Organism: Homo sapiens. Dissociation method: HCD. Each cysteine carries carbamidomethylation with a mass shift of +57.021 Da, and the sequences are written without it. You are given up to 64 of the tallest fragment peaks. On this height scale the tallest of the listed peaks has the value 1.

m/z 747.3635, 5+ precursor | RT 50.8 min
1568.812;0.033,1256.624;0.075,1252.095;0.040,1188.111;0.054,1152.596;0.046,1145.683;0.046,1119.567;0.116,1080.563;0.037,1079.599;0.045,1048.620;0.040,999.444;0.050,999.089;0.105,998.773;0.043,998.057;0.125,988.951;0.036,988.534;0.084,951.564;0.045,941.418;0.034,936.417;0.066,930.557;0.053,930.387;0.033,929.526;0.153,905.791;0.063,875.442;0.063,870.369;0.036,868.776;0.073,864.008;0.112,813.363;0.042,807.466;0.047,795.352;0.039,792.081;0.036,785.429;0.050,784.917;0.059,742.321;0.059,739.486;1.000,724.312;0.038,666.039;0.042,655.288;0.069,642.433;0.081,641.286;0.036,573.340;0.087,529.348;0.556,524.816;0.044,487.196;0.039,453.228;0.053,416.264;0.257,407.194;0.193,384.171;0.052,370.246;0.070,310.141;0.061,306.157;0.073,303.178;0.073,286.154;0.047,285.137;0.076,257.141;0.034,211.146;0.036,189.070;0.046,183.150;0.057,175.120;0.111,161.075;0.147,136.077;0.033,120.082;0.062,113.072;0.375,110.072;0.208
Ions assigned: 175.120 [y(1)+], 303.178 [y(2)+], 416.264 [y(3)+], 529.348 [y(4)+], 642.433 [y(5)+], 739.486 [y(6)+], 370.246 [y(6)++], 951.564 [y(8)+], 1048.620 [y(9)+], 524.816 [y(9)++], 1145.683 [y(10)+], 573.340 [y(10)++], 807.466 [y(14)++], 864.008 [y(15)++], 929.526 [y(16)++], 998.057 [y(17)++], 998.773 [b(26)+++], 286.154 [y(2)-NH3+], 183.150 [internal PL-CO], 211.146 [internal PL], 257.141 [internal HF-CO], 285.137 [internal HF], 306.157 [internal PAH], 310.141 [internal PPD], 407.194 [internal PPPD], 453.228 [internal PAHF], 487.196 [internal HFSD], 655.288 [internal PAHFSD], 110.072 [imm H], 120.082 [imm F], 136.077 [imm Y]
Leading candidate: [Acetyl]-MPAHFSDSAQTEACYHMLSRPQPPPDPLLLQR [90%]
Modifications: acetylation on the N-terminus; Calculated mass: 3731.7647 Da; Backbone bonds with an ion: 13 of 31; Species: Homo sapiens; Observed mass: 3731.781 Da; Order not fixed by the main ion series: M1-Y15, S19-Q22, P25-D26